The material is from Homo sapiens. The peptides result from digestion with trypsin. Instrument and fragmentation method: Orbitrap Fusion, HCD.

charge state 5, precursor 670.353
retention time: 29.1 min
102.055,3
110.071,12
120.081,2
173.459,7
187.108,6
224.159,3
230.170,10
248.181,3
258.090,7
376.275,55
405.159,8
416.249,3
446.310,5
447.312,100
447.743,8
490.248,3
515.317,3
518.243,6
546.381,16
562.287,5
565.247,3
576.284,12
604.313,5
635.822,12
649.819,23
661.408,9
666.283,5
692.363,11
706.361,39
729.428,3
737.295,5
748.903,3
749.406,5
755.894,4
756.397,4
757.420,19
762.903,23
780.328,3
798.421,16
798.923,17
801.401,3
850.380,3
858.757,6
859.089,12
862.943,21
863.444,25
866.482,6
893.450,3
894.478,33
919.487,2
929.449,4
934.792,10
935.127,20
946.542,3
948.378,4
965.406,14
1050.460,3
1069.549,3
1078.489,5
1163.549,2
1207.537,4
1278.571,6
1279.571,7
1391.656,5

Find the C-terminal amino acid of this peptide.
Lysine, written K.

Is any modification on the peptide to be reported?
Affirmative: a TMT 6/10/11-plex tag on the N-terminus, carbamidomethylation on C8 and a TMT 6/10/11-plex tag on K26.

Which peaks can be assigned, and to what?
- 376.275: y1 +K(tmt)
- 447.312: y2 +A
- 224.159: y2^2
- 546.381: y3 +V
- 661.408: y4 +D
- 946.542: y7 +GDL
- 755.894: y12^2
- 416.249: b1 +(tmt)-W
- 515.317: b2 +V
- 757.420: b5 +GGQ
- 894.478: b6 +H
- 447.743: b6^2
- 576.284: b8^2 +PC(cam)
- 649.819: b9^2 +F
- 706.361: b10^2 +I
- 762.903: b11^2 +I
- 798.421: b12^2 +A
- 862.943: b13^2 +E
- 919.487: b14^2 +I
- 801.401: b19^3
- 858.757: b21^3 +GD
- 934.792: b23^3 +LD
- 729.428: a5
- 866.482: a6
- 258.090: internal PC(cam)
- 405.159: internal PC(cam)F
- 518.243: internal PC(cam)FI
- 102.055: E immonium
- 110.071: H immonium
- 120.081: F immonium
- 230.170: cleaved tag
- 756.397: y12^2 iso1
- 798.923: b12^2 iso1
- 859.089: b21^3 iso1
- 863.444: b13^2 iso1
- 935.127: b23^3 iso1

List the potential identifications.
(tmt)-WVGGQHPC(cam)FIIAEIGQNHQGDLDVAK(tmt)
P(correct): 99%

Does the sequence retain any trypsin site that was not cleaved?
No missed cleavages.

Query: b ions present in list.
b1, b2, b5, b6, b8, b9, b10, b11, b12, b13, b14, b19, b21 and b23.

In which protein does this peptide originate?
N-acetylneuraminate-9-phosphate synthase (NANS, Q9NR45), residues 12 to 37.

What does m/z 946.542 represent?
m/z 946.542 is assigned as y7, that is, the last 7 residues (GDLDVAK), charge 1+.